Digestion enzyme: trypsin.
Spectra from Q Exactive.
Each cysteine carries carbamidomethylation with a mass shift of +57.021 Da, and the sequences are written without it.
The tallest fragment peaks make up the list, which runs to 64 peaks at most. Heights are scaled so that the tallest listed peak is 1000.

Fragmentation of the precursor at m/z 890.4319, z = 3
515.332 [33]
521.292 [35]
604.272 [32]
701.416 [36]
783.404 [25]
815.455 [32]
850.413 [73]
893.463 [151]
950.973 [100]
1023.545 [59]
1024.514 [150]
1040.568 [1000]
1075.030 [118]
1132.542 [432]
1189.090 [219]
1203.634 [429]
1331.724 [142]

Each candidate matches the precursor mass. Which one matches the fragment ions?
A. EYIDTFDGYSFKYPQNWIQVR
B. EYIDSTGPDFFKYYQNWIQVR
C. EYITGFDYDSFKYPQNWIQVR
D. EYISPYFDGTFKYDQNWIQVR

Answer: A (EYIDTFDGYSFKYPQNWIQVR).

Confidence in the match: 0.99
Fragment annotation: y(4)+ (515.332), y(5)+ (701.416), y(6)+ (815.455), y(14)++ (893.463), y(15)++ (950.973), y(8)-NH3+ (1023.545), y(16)++ (1024.514), y(8)+ (1040.568), y(17)++ (1075.030), y(18)++ (1132.542), y(19)++ (1189.090), y(9)+ (1203.634), y(10)+ (1331.724)